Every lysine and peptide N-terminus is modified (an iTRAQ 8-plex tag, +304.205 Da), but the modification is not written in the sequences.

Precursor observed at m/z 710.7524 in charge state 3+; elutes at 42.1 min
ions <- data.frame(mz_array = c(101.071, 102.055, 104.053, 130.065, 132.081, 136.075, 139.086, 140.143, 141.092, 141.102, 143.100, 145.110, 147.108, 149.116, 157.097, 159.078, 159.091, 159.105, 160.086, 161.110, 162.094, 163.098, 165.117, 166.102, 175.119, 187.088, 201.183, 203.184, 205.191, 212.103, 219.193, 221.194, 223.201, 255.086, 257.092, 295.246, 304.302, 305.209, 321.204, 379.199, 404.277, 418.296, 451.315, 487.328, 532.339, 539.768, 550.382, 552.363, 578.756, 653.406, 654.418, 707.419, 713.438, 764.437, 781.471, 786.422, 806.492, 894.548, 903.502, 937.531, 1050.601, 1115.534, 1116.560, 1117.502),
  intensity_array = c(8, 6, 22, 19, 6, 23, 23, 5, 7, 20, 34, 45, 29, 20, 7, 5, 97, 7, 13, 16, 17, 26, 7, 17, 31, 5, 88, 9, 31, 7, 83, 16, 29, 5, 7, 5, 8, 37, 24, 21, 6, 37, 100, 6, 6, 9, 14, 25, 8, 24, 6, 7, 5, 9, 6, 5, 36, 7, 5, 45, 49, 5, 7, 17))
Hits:
- LTSTVMLWLQTTK	confident
Mods: only the fixed ones
Chemical formula: C83[13C]14H164N22[15N]2O26S
Monoisotopic mass: 2129.2380 Da
Order not fixed by the main ion series: T2-T4
Fragment annotation: 101.071 (imm. Q); 104.053 (imm. M); 159.091 (imm. W); 305.209 (whole tag); 418.296 (b1); 451.315 (y1); 552.363 (y2); 653.406 (y3); 707.419 (b4); 764.437 (y4-17); 781.471 (y4); 806.492 (b5); 894.548 (y5); 937.531 (b6); 1050.601 (b7)

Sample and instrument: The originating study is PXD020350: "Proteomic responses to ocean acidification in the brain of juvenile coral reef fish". Sample: Acanthochromis polyacanthus. Conditions of this sample: material: whole brain; time: juvenile, 5 weeks old; extract: protein, tryptic peptides, SCX fractionated; mixed channels: control and elevated CO2 (short-term, long-term, inter-generational) for sensitive and tolerant parental phenotypes. The proteins were cleaved with trypsin. Which instrument? Q Exactive HF.